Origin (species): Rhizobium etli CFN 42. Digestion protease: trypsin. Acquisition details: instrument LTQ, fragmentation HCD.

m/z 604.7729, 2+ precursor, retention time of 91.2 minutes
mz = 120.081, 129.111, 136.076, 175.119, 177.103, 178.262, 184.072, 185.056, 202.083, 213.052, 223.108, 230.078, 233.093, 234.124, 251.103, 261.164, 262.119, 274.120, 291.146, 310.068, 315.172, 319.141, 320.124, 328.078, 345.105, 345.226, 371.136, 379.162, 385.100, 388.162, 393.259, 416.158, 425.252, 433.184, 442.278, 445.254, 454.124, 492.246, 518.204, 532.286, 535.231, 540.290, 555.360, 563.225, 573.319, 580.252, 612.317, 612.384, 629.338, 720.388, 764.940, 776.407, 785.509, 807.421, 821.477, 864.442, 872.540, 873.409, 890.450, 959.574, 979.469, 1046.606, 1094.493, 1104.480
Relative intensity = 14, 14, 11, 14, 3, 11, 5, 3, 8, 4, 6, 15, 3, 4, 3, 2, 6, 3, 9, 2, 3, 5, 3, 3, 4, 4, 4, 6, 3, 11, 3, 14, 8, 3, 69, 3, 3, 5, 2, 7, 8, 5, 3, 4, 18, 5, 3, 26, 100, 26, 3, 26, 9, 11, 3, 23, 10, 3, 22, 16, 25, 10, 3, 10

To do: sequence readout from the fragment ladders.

With m/z 604.7729 and charge 2+, the precursor has a neutral mass of 1207.531 Da.

The y series goes from the C-terminus, and its starting value is water plus a proton (19.018):
y1 175.119: +156.101 = R
y3 345.226: +170.107 = a mass that would fit A + V, or G + L/I
y4 442.278: +97.052 = P
y5 573.319: +131.041 = M
y6 720.388: +147.069 = F
y7 807.421: +87.033 = S
y8 864.442: +57.021 = G
y9 979.469: +115.027 = D
y10 1094.493: +115.024 = D
Going from the last y ion to the whole peptide (MH+): 114.05 = N

The b ladder begins at 1.007 (a proton) and is read from the N-terminus:
b2 230.078: +229.071 = a mass that would fit D + N
b3 345.105: +115.027 = D

Combined: NDDGSFMP[170.107 Da]R. These steps give only the mass of each gap.

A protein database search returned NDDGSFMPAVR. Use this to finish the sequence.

The gap of 170.107 is AV, calculated 170.106.
Its calculated mass is 1207.529 Da, and the precursor gives 1207.531.

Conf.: 99%
Annotated peaks:
ion	m/z
y4	442.278
y6	720.388
y9	979.469
y8	864.442
y5	573.319
b2	230.078
y1	175.119
imm. F	120.081
y7	807.421
a2	202.083
y4-NH3	425.252
b3	345.105
y3	345.226
b2-NH3	213.052
y10	1094.493
b3-NH3	328.078
b4-NH3	385.100
Probable co-eluting peptide: GGGFNFPSGGGVR (2+, m/z 604.79): b4 319.141, b5 433.184, y5 445.254, y6 532.286, b6 580.252, y7 629.338, y8 776.407, y9 890.450